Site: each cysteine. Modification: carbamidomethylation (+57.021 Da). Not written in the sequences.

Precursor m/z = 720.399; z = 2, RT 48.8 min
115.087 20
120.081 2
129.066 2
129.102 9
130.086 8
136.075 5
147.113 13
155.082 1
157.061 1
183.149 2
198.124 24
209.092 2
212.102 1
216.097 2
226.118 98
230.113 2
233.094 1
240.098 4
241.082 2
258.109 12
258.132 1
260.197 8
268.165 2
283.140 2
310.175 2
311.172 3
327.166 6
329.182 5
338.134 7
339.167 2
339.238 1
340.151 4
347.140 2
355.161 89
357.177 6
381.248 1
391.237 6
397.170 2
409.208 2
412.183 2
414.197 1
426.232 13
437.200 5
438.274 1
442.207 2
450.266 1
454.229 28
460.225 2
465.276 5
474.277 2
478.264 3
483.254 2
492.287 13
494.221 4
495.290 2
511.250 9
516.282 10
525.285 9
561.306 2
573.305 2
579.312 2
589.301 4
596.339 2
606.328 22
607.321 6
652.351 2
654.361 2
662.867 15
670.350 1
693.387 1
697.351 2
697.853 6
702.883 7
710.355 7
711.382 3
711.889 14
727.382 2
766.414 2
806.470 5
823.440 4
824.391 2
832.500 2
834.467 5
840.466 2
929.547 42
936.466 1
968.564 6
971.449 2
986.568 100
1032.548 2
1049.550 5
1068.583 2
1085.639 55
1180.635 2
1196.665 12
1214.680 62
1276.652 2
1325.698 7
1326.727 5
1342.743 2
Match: PQEVGPLLNTMIK
Posterior probability: 0.99
Molecular formula: C64H110N16O19S; Calculated mass: 1438.7854 Da; Source protein: Hypoxia-inducible factor 1-alpha inhibitor (HIF1AN, Q9NWT6); Location: 333-345; Taxon: Homo sapiens; Precursor neutral mass: 1438.783 Da; Order not fixed by the main ion series: none
Fragment matches: 147.113 (y1), 260.197 (y2), 391.237 (y3), 492.287 (y4), 606.328 (y5), 832.500 (y7), 929.547 (y8), 465.276 (y8++), 986.568 (y9), 1085.639 (y10), 1214.680 (y11), 1342.743 (y12), 226.118 (b2), 355.161 (b3), 454.229 (b4), 511.250 (b5), 834.467 (b8), 129.102 (y1-H2O), 130.086 (y1-NH3), 474.277 (y4-H2O), 589.301 (y5-NH3), 968.564 (y9-H2O), 1196.665 (y11-H2O), 662.867 (y12-H2O++), 209.092 (b2-NH3), 338.134 (b3-NH3), 437.200 (b4-NH3), 494.221 (b5-NH3), 1276.652 (b12-NH3), 198.124 (a2), 327.166 (a3), 426.232 (a4), 483.254 (a5), 711.889 (parent-NH3++), 155.082 (internal-GP), 216.097 (internal-NT), 230.113 (internal-QE-CO), 233.094 (internal-TM), 240.098 (internal-QE-H2O), 258.109 (internal-QE), 268.165 (internal-GPL), 311.172 (internal-LNT-H2O), 329.182 (internal-LNT), 339.167 (internal-QEV-H2O), 347.140 (internal-NTM), 357.177 (internal-QEV), 381.248 (internal-GPLL), 414.197 (internal-QEVG), 438.274 (internal-PLLN), 460.225 (internal-LNTM)

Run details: Sample source (organism): Homo sapiens. Fragmentation used: HCD.